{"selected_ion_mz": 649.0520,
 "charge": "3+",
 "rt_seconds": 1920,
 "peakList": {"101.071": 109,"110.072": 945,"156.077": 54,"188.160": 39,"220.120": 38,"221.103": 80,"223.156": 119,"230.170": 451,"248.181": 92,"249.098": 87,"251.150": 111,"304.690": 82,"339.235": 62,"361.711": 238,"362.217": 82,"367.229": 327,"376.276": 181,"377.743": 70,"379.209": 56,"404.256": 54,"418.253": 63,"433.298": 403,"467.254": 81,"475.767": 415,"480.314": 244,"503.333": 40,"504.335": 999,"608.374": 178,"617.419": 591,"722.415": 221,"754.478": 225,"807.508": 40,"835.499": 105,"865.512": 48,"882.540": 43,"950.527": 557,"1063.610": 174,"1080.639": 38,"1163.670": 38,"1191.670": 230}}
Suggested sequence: (tmt)-HIQNIDIQHLAGK(tmt)
Estimated confidence: very high, 99%
Modifications: a TMT 6/10/11-plex tag on the N-terminus and a TMT 6/10/11-plex tag on K13
Calculated monoisotopic mass: 1944.1311 Da
Precursor error: +1.6 ppm
Intensity explained: 92%
Bonds covered: 12 of 12
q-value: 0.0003
Protein's organism: Homo sapiens
Annotation:
m/z 376.28: y1 +K(tmt)
m/z 433.30: y2 +G
m/z 504.34: y3 +A
m/z 617.42: y4 +L
m/z 754.48: y5 +H
m/z 377.74: y5(2+)
m/z 882.54: y6 +Q
m/z 367.23: b1 +(tmt)-H
m/z 480.31: b2 +I
m/z 608.37: b3 +Q
m/z 304.69: b3(2+)
m/z 722.42: b4 +N
m/z 361.71: b4(2+)
m/z 835.50: b5 +I
m/z 418.25: b5(2+)
m/z 950.53: b6 +D
m/z 475.77: b6(2+)
m/z 1063.61: b7 +I
m/z 1191.67: b8 +Q
m/z 865.51: y6-NH3
m/z 467.25: b6-NH3(2+)
m/z 339.24: a1
m/z 807.51: a5
m/z 1163.67: a8
m/z 223.16: HL-CO internal
m/z 251.15: HL internal
m/z 379.21: IQH internal
m/z 101.07: immonium Q
m/z 110.07: immonium H
m/z 230.17: cleaved tag

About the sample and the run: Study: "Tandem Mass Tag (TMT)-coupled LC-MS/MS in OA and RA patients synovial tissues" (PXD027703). Sample: Homo sapiens. Protease for the digest: trypsin. Acquired on Q Exactive with HCD.